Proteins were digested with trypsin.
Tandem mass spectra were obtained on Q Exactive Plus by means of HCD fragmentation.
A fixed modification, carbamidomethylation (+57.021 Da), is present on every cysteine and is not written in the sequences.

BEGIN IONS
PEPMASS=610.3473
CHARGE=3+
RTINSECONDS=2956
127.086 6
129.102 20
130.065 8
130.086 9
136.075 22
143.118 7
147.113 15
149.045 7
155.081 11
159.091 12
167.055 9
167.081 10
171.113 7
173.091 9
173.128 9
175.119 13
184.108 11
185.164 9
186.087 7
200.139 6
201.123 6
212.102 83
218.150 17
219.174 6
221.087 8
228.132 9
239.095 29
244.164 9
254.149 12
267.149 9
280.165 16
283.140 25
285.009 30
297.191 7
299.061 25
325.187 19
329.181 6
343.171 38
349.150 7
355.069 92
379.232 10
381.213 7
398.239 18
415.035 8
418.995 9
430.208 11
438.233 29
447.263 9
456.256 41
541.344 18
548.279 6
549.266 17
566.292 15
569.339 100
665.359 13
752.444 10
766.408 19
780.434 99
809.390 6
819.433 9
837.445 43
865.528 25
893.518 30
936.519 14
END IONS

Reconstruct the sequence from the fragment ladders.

The precursor at m/z 610.3473 with charge 3+ has a neutral mass of 1828.020 Da.

y ladder, starting at 19.018 for water plus a proton, read from the C-terminus:
y1 147.113: +128.095 = K
y2 218.150: +71.037 = A
y3 381.213: +163.063 = Y
y4 438.233: +57.020 = G
y5 566.292: +128.059 = Q
y6 665.359: +99.067 = V
y7 766.408: +101.049 = T
y8 837.445: +71.037 = A
y9 936.519: +99.074 = V
Gap between the last y ion and the whole peptide (MH+): 892.51 = a gap, left open

The b-ion series, read from the N-terminus, with a start of 1.007 (one proton):
b? 343.171: +342.164 = possibly R + W
b? 456.256: +113.085 = L/I
b? 569.339: +113.083 = L/I
b? 780.434: +211.095 = possibly N + P
b? 893.518: +113.084 = L/I

Together the steps give [342.164 Da]LL[211.095 Da]LVATVQGYAK, with each open stretch written as its mass. Leu and Ile weigh the same, so both are written L.

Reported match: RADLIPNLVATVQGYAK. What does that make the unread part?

342.164: RAD, 342.165 by calculation
211.095: PN, 211.096 by calculation
The peptide's calculated mass is 1828.021 Da.

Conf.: 0.99
Explained peaks: y1-H2O (129.102); y1-NH3 (130.086); immonium Y (136.075); int VA-CO (143.118); y1 (147.113); int AT-H2O (155.081); int VA (171.113); int AT (173.091); int PN-CO (184.108); int QG (186.087); y2-H2O (200.139); y2-NH3 (201.123); int PN (212.102); y2 (218.150); int NL (228.132); b6-NH3 2+ (325.187); int TVQ (329.181); b3 (343.171); int QGY (349.150); y3 (381.213); int NLVA (398.239); y4 (438.233); b8 2+ (447.263); b4 (456.256); a5 (541.344); y5-NH3 (549.266); y5 (566.292); b5 (569.339); y6 (665.359); a7 (752.444); y7 (766.408); b7 (780.434); y8-H2O (819.433); y8 (837.445); a8 (865.528); b8 (893.518); y9 (936.519)